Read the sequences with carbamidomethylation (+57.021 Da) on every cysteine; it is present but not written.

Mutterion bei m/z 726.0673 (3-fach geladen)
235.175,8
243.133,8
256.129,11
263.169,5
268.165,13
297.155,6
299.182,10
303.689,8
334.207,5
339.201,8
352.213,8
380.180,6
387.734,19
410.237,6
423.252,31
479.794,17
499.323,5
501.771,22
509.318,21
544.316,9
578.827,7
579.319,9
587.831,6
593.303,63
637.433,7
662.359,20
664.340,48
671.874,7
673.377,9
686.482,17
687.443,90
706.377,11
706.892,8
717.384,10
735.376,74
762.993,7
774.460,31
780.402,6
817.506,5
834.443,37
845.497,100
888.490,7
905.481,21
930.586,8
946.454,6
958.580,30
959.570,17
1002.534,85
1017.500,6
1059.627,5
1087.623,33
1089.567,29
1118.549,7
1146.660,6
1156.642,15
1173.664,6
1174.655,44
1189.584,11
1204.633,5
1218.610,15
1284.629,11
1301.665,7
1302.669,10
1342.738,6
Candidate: [Carbamyl]-VRPLPPAAIESPAVAAPAYSR [0.99]
Chemical formula: C98H158N28O28 | Calculated monoisotopic mass: 2175.1800 Da | Taxon: Homo sapiens | Measured neutral mass: 2175.180 Da
Interpreted peaks: 593.303 -> y(5), 297.155 -> y(5)^2, 664.340 -> y(6), 735.376 -> y(7), 834.443 -> y(8), 905.481 -> y(9), 1002.534 -> y(10), 501.771 -> y(10)^2, 1089.567 -> y(11), 1218.610 -> y(12), 299.182 -> b(2), 509.318 -> b(4), 303.689 -> b(5)^2, 352.213 -> b(6)^2, 774.460 -> b(7), 387.734 -> b(7)^2, 845.497 -> b(8), 423.252 -> b(8)^2, 958.580 -> b(9), 479.794 -> b(9)^2, 1087.623 -> b(10), 544.316 -> b(10)^2, 1174.655 -> b(11), 587.831 -> b(11)^2, 1342.738 -> b(13), 671.874 -> b(13)^2, 1156.642 -> b(11)-18, 578.827 -> b(11)-18^2, 579.319 -> b(11)-17^2, 817.506 -> a(8), 930.586 -> a(9), 1059.627 -> a(10), 1146.660 -> a(11), 243.133 -> internal IE, 256.129 -> internal SPA, 268.165 -> internal PAV, 339.201 -> internal PAVA, 410.237 -> internal PAVAA

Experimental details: Organism of origin: Homo sapiens. Conditions of this sample: strain: BT-474; material: cultured breast cancer cells; extract: full proteome, hydrophilic strong anion exchange fractionation; fraction: 2. Fragmentation technique: HCD.